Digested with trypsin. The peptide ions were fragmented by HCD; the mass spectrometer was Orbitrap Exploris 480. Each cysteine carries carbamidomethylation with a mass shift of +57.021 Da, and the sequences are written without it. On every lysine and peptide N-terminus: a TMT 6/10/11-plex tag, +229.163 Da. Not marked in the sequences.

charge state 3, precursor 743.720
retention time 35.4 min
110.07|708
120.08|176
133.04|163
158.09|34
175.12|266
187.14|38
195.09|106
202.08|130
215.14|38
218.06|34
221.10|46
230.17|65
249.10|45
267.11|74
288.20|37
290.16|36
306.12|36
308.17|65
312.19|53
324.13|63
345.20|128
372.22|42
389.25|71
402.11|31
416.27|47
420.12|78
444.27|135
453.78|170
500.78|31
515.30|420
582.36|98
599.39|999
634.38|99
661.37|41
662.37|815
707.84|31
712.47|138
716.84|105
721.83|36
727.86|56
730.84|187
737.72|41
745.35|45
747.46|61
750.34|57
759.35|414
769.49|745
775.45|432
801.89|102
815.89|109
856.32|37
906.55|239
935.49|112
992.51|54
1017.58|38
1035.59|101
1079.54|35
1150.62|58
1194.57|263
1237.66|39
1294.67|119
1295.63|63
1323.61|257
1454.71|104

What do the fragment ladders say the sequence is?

With m/z 743.720 and charge 3+, the precursor has a neutral mass of 2228.138 Da.

y ions in order from the C-terminus, measured from water plus a proton (19.018):
y1 175.12: +156.10 = R
y2 288.20: +113.08 = L/I
y3 389.25: +101.05 = T
y5 599.39: +210.14 = perhaps L/I + P (order unknown)
y6 712.47: +113.08 = L/I
y7 769.49: +57.02 = G
y8 906.55: +137.06 = H
y9 1035.59: +129.04 = E
y10 1150.62: +115.03 = D
y11 1237.66: +87.04 = S
y12 1294.67: +57.01 = G
y13 1454.71: +160.04 = C(+57.02)
Last y ion to whole peptide (MH+): 774.44 = an unread stretch

b-ion ladder, read starting at the N-terminus, from a single proton (1.007):
b1 345.20: +344.19 = D with the terminal +229.16
b2 444.27: +99.07 = V
b3 515.30: +71.03 = A
b4 662.37: +147.07 = F
b5 775.45: +113.08 = L/I
b6 935.49: +160.04 = C(+57.02)
b7 992.51: +57.02 = G
b8 1079.54: +87.03 = S
b9 1194.57: +115.03 = D
b10 1323.61: +129.04 = E

Putting the steps together: DVAFLCGSDEHGL<210.14>TLR. This is not a full sequence. Any L could be I.

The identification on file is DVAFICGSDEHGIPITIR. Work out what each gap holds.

210.14 = PI (calculated 210.137)
The whole peptide comes to 2228.146 Da, against 2228.138 measured.

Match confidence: 99%
Ion assignments: imm H = 110.07, imm F = 120.08, imm C(cam) = 133.04, y1-NH3 = 158.09, y1 = 175.12, int IT-CO = 187.14, int HG = 195.09, int IT = 215.14, int CG = 218.06, intact tag = 230.17, int EH-H2O = 249.10, int EH = 267.11, y2 = 288.20, int EHG-H2O = 306.12, int HGI = 308.17, int PIT = 312.19, int EHG = 324.13, b1 = 345.20, y3-NH3 = 372.22, y3 = 389.25, a2 = 416.27, int CGSD = 420.12, b2 = 444.27, y8^2+ = 453.78, b3 = 515.30, y5-NH3 = 582.36, y5 = 599.39, a4 = 634.38, b4 = 662.37, y6 = 712.47, b11-H2O^2+ = 721.83, y13^2+ = 727.86, b11^2+ = 730.84, parent-H2O^3+ = 737.72, a5 = 747.46, b12-H2O^2+ = 750.34, b12^2+ = 759.35, y7 = 769.49, b5 = 775.45, b13^2+ = 815.89, y8 = 906.55, b6 = 935.49, b7 = 992.51, y9-H2O = 1017.58, y9 = 1035.59, b8 = 1079.54, y10 = 1150.62, b9 = 1194.57, y11 = 1237.66, y12 = 1294.67, b10 = 1323.61, y13 = 1454.71